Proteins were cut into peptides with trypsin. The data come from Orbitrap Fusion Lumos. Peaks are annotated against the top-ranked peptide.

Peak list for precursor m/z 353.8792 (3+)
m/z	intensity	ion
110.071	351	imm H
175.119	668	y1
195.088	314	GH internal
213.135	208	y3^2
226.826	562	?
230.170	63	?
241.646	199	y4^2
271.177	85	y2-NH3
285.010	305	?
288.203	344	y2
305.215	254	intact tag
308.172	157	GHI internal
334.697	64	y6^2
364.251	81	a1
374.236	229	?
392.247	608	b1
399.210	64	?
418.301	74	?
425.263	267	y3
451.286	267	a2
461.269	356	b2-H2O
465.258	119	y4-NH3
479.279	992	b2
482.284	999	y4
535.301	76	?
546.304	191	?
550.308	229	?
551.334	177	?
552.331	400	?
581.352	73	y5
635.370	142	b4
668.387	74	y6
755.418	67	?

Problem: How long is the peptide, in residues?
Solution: Number of residues: 7.

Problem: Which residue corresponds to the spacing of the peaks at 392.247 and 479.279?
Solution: The two peaks differ by 87.032; this matches serine (S), residue mass 87.032.

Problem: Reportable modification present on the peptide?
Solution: Yes, as follows: a TMTpro tag on the N-terminus.

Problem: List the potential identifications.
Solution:
#1 [TMTpro]-SSVGHIR (0.99)

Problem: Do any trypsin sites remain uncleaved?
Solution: There are none.

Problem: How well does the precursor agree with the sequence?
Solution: Since the calculated m/z is 353.8792, the error works out to 0.0 ppm.